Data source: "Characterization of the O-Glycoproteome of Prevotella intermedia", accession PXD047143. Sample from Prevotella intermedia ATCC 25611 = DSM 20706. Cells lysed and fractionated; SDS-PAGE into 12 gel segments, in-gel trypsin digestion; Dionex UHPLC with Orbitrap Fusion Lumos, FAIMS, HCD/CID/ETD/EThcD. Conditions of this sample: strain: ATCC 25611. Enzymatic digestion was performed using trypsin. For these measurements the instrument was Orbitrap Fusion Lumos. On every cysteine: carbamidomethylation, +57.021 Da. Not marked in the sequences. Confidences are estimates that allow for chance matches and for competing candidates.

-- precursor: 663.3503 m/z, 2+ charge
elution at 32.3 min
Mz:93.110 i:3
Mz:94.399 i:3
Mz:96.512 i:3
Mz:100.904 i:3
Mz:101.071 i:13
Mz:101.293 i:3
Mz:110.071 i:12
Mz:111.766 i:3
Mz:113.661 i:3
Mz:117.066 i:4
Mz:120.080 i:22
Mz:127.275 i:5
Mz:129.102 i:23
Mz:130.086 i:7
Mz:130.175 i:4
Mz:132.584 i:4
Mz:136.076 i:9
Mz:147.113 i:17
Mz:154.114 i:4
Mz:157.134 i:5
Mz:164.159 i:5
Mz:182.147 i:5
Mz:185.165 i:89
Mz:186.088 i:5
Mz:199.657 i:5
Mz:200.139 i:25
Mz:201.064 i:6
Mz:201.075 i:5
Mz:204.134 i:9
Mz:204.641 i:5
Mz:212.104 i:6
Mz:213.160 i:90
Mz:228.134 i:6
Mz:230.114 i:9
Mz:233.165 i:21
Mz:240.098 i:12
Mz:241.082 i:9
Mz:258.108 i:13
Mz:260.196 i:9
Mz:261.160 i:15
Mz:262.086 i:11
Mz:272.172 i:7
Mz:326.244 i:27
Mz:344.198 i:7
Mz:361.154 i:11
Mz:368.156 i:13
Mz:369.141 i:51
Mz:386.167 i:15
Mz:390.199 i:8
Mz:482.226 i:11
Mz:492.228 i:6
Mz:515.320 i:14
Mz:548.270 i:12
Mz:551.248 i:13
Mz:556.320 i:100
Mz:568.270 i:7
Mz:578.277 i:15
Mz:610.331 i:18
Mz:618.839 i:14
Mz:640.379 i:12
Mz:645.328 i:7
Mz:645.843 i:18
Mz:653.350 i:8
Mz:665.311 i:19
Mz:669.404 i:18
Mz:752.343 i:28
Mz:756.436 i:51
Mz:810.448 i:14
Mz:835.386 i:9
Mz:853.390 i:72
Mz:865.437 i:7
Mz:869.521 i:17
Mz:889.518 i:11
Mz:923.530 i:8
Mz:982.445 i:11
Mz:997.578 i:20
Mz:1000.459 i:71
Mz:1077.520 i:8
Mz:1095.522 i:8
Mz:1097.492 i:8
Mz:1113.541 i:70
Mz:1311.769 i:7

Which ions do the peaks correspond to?
mz,ion
147.11,y1
204.13,y2
390.20,y4
578.28,y6
665.31,y7
752.34,y8
853.39,y9
1000.46,y10
1113.54,y11
213.16,b2
326.24,b3
129.10,y1-H2O
130.09,y1-NH3
835.39,y9-H2O
982.45,y10-H2O
548.27,y11-H2O++
185.17,a2
233.17,internal LF-CO
261.16,internal LF
120.08,Imm-F

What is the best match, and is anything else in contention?
VILFTSSTSGEGK
Match probability: 99%

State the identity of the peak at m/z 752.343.
m/z 752.343 = y8; the last 8 residues (SSTSGEGK), charge 1+.